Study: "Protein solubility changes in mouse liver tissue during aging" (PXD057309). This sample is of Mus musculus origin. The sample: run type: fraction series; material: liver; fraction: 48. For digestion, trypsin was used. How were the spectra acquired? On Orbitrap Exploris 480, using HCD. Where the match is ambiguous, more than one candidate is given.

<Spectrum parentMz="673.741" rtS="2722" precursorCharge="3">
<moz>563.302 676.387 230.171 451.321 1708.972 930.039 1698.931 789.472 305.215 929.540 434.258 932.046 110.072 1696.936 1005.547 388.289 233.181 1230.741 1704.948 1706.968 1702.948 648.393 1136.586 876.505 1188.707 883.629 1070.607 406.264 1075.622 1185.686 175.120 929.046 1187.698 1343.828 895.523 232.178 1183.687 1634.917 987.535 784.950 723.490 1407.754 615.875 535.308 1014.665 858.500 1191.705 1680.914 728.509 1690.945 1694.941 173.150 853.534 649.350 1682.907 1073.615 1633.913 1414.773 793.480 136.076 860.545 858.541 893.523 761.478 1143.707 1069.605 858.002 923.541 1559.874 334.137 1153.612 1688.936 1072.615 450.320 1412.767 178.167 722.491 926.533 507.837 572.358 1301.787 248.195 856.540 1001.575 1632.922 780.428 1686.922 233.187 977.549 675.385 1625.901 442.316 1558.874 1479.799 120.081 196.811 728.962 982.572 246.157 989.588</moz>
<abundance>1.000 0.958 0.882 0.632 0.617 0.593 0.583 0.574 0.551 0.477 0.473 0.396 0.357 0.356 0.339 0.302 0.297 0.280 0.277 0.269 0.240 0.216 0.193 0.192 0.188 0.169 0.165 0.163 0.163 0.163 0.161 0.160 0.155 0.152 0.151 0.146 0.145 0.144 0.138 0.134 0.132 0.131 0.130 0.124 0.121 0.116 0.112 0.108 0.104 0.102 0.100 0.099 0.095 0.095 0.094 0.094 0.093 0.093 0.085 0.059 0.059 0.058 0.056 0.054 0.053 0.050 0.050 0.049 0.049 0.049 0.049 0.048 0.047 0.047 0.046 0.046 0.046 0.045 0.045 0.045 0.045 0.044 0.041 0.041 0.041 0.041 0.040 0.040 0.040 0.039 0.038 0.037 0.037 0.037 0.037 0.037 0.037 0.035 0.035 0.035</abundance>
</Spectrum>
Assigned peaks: 451.321 = y1 +K(+304.21) | 883.629 = y2 +K(+304.21) | 442.316 = y2^2 | 1014.665 = y3 +M | 507.837 = y3^2 | 1143.707 = y4 +E | 572.358 = y4^2 | 1230.741 = y5 +S | 615.875 = y5^2 | 1343.828 = y6 +L | 728.962 = y7^2 +I | 793.480 = y8^2 +E | 434.258 = b1 +(+304.21)-E | 563.302 = b2 +E | 676.387 = b3 +I | 789.472 = b4 +L | 876.505 = b5 +S | 1005.547 = b6 +E | 1136.586 = b7 +M | 784.950 = b8^2 +K(+304.21) | 858.500 = b5-H2O | 987.535 = b6-H2O | 406.264 = a1 | 535.308 = a2 | 648.393 = a3 | 761.478 = a4 | 977.549 = a6 | 780.428 = SEMK(+304.21) internal | 305.215 = whole tag
First choice: (+304.21)-EEILSEMK(+304.21)K(+304.21) (almost certain)
PTMs: a TMTpro tag on the N-terminus, a TMTpro tag on K8 and a TMTpro tag on K9; Formula: C71[13C]21H158N14[15N]6O26S; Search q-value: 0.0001; Taxon: Mus musculus; Observed mass: 2018.201 Da; Order not shown by the fragments: none